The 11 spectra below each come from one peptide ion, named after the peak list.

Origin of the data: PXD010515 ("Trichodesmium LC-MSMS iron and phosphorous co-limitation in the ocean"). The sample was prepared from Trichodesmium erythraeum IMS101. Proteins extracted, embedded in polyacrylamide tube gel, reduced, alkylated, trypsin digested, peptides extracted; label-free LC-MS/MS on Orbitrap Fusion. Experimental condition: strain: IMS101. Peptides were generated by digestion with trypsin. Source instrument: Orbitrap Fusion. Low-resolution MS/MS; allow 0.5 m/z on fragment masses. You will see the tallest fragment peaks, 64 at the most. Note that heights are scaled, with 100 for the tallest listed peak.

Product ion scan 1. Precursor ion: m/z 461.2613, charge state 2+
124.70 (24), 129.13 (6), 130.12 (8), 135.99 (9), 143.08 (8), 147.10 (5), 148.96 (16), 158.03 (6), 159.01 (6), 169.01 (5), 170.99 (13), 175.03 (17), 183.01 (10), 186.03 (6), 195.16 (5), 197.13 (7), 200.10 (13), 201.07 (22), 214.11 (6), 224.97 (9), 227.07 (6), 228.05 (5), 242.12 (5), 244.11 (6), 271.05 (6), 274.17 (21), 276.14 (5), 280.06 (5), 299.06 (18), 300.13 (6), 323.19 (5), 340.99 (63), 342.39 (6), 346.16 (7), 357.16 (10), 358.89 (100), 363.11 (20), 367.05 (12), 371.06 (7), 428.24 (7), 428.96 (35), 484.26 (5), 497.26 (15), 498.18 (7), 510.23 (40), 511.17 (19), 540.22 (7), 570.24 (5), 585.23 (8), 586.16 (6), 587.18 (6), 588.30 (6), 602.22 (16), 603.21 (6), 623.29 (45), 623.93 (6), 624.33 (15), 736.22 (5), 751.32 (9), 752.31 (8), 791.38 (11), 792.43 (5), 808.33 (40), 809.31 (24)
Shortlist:
1. LGQLFSTR, 99%
Fragment assignments:
143.08: a2
158.03: y1-NH3
170.99: b2
175.03: y1
271.05: a3
276.14: y2
299.06: b3
346.16: y3-NH3
363.11: y3
510.23: y4
623.29: y5
751.32: y6
791.38: y7-NH3
792.43: y7-NH3 M+1
808.33: y7
809.31: y7 M+1

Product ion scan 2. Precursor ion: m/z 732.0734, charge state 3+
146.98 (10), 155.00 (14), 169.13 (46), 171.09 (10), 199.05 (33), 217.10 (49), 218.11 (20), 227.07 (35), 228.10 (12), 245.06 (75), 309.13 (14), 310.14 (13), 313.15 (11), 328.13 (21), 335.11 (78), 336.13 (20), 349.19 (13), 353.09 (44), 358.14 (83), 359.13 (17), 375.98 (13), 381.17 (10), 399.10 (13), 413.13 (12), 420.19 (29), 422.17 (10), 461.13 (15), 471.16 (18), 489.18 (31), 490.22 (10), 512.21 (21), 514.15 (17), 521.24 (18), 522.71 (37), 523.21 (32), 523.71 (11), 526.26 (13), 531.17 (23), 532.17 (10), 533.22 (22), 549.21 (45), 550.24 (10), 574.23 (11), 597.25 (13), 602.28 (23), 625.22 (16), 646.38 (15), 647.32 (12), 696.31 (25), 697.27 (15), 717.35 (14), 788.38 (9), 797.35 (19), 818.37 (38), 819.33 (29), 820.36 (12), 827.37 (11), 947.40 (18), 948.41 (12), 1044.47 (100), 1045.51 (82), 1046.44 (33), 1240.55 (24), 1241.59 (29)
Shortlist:
1. LMLMIPGPTPVPETALLAMAK, 99%
Fragment assignments:
146.98: y1
217.10: a2
218.11: y2
227.07: b2-H2O
245.06: b2
349.19: y3
358.14: b3
359.13: b3 M+1
420.19: y4
471.16: b4-H2O
489.18: b4
490.22: b4 M+1
522.71: y10 2+
526.26: b10 2+
533.22: y5
602.28: b5
646.38: y6
717.35: y7
797.35: y16 2+
818.37: y8
947.40: y9
948.41: y9 M+1
1044.47: y10
1045.51: y10 M+1
1240.55: y12

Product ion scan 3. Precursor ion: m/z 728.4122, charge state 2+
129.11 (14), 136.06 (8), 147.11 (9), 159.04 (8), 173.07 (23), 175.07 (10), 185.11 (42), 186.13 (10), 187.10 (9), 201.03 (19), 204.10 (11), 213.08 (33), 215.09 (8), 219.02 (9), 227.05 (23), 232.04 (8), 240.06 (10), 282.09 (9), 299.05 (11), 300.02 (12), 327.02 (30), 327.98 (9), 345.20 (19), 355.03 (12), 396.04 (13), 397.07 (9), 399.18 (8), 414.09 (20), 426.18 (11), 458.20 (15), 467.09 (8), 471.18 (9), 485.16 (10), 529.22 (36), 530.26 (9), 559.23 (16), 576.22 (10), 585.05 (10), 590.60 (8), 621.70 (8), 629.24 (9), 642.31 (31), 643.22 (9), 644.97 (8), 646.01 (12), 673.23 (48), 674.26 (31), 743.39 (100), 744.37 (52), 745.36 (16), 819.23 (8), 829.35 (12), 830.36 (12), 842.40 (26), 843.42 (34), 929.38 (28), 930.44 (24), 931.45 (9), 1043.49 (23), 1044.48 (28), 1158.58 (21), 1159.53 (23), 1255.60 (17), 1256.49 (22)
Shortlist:
1. LSPDNSVTLAILGR, 99%
Fragment assignments:
173.07: a2
175.07: y1
201.03: b2
215.09: y2-NH3
232.04: y2
327.02: y3-H2O
345.20: y3
458.20: y4
529.22: y5
530.26: y5 M+1
642.31: y6
643.22: y6 M+1
743.39: y7
744.37: y7 M+1
842.40: y8
929.38: y9
1043.49: y10
1158.58: y11
1255.60: y12

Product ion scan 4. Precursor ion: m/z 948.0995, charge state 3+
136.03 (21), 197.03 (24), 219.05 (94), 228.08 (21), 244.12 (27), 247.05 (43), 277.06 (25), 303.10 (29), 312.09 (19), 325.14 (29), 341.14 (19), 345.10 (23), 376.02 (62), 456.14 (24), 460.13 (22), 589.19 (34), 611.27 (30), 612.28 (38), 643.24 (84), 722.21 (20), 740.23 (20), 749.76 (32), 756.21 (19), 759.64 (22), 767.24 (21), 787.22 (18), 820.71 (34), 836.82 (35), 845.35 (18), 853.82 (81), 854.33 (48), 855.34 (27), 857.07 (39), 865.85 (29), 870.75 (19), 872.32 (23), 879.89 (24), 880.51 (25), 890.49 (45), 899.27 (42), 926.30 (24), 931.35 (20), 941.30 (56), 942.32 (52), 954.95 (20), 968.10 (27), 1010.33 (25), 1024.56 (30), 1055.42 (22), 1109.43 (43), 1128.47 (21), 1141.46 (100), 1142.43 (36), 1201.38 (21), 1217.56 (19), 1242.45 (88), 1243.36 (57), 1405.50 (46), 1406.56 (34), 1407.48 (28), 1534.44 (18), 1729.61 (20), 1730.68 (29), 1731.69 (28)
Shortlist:
1. M[Oxidation]VEFSGWEMPVQYTSISNEHEAVR, 99%
Fragment assignments:
136.03: immonium Y
219.05: a2
247.05: b2
345.10: y3
376.02: b3
456.14: y4-H2O
611.27: y5
722.21: y6-H2O
740.23: y6
767.24: y13 2+
854.33: y7
855.34: y7 M+1
865.85: y15 2+
899.27: y23 3+
931.35: y16 2+
941.30: y8
1141.46: y10
1142.43: y10 M+1
1242.45: y11
1243.36: y11 M+1
1405.50: y12
1406.56: y12 M+1
1729.61: y15

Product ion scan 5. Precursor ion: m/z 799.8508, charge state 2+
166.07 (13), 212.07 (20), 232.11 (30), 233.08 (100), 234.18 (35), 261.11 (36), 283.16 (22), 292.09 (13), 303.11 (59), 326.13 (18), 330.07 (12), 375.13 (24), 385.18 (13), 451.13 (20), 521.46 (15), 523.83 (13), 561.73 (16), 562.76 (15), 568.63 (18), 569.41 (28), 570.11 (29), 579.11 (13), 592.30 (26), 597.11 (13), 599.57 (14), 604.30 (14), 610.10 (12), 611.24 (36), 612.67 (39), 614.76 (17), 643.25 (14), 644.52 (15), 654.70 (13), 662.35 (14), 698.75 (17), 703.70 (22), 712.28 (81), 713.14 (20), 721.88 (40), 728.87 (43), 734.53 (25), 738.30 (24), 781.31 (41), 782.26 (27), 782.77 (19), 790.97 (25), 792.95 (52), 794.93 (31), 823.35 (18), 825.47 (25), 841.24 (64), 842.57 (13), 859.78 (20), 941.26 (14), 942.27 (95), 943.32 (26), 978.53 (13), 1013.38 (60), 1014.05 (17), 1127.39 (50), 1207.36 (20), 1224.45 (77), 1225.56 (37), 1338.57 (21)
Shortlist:
1. FINPNATETC[Carbamidomethyl]SC[Carbamidomethyl]GK, 99%
Fragment assignments:
233.08: a2
261.11: b2
375.13: b3
451.13: y4
611.24: y5
612.67: y11 2+
712.28: y6
713.14: y6 M+1
790.97: precursor-H2O 2+
841.24: y7
942.27: y8
943.32: y8 M+1
1013.38: y9
1127.39: y10
1224.45: y11
1225.56: y11 M+1
1338.57: y12

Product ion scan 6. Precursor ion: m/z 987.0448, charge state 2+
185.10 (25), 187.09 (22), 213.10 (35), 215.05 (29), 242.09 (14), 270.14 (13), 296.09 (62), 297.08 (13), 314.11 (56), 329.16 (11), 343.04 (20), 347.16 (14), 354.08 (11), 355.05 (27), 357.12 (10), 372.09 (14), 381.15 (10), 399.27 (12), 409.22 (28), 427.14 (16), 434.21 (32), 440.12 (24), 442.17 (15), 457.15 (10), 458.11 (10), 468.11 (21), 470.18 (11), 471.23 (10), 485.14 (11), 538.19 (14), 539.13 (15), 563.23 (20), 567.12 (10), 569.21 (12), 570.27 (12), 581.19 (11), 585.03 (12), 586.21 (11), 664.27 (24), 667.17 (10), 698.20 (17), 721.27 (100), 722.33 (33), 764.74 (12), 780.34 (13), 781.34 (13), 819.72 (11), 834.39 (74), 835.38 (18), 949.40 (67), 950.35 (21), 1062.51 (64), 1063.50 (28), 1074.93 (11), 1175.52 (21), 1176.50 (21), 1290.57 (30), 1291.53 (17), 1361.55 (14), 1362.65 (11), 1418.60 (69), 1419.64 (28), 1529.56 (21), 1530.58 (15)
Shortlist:
1. VLTLQGADIIDIGTESTVK, 99%
Fragment assignments:
185.10: a2
213.10: b2
296.09: b3-H2O
314.11: b3
329.16: y3-H2O
347.16: y3
399.27: a4
409.22: b4-H2O
427.14: b4
434.21: y4
538.19: b5-NH3
563.23: y5
664.27: y6
721.27: y7
722.33: y7 M+1
780.34: b8-H2O
834.39: y8
835.38: y8 M+1
949.40: y9
950.35: y9 M+1
1062.51: y10
1063.50: y10 M+1
1175.52: y11
1290.57: y12
1291.53: y12 M+1
1361.55: y13
1362.65: y13 M+1
1418.60: y14
1419.64: y14 M+1

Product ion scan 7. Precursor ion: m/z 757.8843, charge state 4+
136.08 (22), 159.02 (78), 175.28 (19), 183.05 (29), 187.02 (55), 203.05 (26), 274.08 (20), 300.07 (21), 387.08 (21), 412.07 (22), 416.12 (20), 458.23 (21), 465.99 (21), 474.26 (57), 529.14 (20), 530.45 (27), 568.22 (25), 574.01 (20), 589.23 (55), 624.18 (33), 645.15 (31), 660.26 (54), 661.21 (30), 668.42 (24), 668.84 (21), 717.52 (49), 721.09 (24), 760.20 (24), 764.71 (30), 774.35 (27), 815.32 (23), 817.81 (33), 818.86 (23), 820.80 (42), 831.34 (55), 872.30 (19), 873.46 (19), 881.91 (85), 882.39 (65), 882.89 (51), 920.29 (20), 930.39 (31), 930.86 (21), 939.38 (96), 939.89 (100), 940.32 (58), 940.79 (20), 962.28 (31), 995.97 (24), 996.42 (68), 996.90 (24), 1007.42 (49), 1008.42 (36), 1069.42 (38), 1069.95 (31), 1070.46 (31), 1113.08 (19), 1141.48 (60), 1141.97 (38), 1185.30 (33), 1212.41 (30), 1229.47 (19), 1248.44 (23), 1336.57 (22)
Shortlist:
1. SVISADSSGSFIDGAGLESLKSFIADGNKR, 99%
Fragment assignments:
159.02: a2
187.02: b2
300.07: b3
387.08: b4
458.23: b5
474.26: y4
568.22: y10 2+
589.23: y5
660.26: y6 or b7
668.42: y12 2+
717.52: b16-H2O 2+
817.81: y15 2+
881.91: y17 2+
920.29: y8
939.89: y18 2+
996.42: y19 2+
1007.42: y9
1008.42: y9 M+1
1069.42: y20 2+
1113.08: y21 2+
1141.48: y22 2+
1185.30: y23 2+ or b24 2+
1248.44: b13-H2O or y11

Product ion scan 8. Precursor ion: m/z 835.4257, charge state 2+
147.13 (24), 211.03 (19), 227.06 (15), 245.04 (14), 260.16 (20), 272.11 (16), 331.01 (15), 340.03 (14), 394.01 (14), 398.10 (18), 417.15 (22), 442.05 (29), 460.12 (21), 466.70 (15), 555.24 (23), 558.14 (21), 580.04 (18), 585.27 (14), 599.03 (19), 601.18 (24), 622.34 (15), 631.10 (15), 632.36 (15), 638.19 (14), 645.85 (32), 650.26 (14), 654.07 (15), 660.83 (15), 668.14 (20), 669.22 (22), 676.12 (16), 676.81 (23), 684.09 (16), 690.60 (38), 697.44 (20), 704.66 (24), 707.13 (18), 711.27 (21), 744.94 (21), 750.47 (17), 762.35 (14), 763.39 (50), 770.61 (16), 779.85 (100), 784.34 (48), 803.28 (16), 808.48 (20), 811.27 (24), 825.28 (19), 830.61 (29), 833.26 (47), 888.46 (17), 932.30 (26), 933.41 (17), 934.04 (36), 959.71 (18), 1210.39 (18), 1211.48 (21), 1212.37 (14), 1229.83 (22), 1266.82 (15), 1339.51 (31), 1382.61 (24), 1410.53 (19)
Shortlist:
1. RYEEAIAVYDEAIK, 99%
Fragment assignments:
147.13: y1
260.16: y2
331.01: y3
460.12: y4
558.14: y5-NH3
631.10: b5-H2O
762.35: b6 or b13 2+
833.26: b7
932.30: b8
933.41: b8 M+1
1210.39: b10
1339.51: b11
1410.53: b12

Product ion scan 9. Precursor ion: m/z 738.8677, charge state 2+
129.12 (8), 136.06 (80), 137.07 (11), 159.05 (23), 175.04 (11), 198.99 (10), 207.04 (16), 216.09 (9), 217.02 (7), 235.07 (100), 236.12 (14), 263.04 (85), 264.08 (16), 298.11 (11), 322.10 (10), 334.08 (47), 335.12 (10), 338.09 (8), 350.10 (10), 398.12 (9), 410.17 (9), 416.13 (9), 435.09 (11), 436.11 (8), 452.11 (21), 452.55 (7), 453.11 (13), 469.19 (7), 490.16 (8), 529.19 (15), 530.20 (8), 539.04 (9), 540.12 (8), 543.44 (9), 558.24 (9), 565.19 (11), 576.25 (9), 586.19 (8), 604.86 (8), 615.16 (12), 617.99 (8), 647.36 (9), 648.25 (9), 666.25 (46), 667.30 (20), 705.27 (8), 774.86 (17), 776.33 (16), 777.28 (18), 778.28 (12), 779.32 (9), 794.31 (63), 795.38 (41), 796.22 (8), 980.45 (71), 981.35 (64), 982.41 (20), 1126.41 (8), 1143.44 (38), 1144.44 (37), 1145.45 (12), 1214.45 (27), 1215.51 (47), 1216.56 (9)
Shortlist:
1. VYAYWQTINYR, 99%
Fragment assignments:
136.06: immonium Y
159.05: immonium W
175.04: y1
235.07: a2
263.04: b2
334.08: b3
338.09: y2
435.09: y3-NH3
452.11: y3
469.19: a4
565.19: y4
666.25: y5
667.30: y5 M+1
776.33: y6-H2O
777.28: y6-NH3
778.28: y6-NH3 M+1
794.31: y6
795.38: y6 M+1
980.45: y7
1126.41: y8-NH3
1143.44: y8
1214.45: y9

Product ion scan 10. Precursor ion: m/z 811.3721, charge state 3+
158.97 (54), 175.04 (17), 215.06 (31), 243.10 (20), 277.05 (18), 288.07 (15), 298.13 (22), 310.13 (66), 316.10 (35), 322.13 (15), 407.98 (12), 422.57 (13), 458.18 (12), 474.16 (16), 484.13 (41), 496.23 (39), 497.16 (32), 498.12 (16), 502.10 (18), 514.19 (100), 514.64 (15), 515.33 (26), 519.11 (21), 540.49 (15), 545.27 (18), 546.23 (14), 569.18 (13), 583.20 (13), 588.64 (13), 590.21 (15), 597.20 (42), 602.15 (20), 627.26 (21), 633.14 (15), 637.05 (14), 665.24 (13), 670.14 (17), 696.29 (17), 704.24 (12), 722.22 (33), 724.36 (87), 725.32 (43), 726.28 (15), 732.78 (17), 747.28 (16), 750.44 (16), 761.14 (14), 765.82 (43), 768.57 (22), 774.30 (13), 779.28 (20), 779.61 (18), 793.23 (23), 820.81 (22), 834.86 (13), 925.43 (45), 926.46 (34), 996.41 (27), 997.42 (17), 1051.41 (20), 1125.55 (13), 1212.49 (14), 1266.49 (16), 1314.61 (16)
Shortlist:
1. M[Oxidation]ENQNQTEQTSEANSPIPLER, 99%
Fragment assignments:
175.04: y1
277.05: b2
496.23: y4-H2O or b8 2+
502.10: b4-NH3
514.19: y4
519.11: b4
627.26: y5
633.14: b5
724.36: y6
725.32: y6 M+1
761.14: b6
925.43: y8
926.46: y8 M+1
996.41: y9
997.42: y9 M+1
1125.55: y10
1212.49: y11

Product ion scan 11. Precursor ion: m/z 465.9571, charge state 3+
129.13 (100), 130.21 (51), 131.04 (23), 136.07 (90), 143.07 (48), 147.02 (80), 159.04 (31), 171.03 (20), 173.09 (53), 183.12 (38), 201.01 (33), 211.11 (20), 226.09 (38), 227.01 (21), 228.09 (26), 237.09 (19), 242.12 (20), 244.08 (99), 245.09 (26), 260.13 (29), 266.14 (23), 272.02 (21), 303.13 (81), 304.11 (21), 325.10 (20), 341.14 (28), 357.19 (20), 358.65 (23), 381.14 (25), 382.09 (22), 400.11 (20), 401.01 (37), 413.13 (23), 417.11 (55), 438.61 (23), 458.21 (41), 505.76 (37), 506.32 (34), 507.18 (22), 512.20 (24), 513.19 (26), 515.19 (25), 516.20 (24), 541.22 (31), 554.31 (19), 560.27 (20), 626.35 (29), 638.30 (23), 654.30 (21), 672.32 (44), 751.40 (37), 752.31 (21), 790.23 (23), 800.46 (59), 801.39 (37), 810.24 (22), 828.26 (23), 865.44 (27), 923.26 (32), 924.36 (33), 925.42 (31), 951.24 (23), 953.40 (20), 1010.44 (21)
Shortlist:
1. TGINPLKAEVIIK, 99%
Fragment assignments:
147.02: y1
159.04: b2
242.12: y2-H2O or b5 2+
244.08: a3
260.13: y2
272.02: b3
401.01: y7 2+
505.76: y9 2+
512.20: b10 2+
654.30: y6-H2O
672.32: y6
800.46: y7
801.39: y7 M+1
924.36: b9
1010.44: y9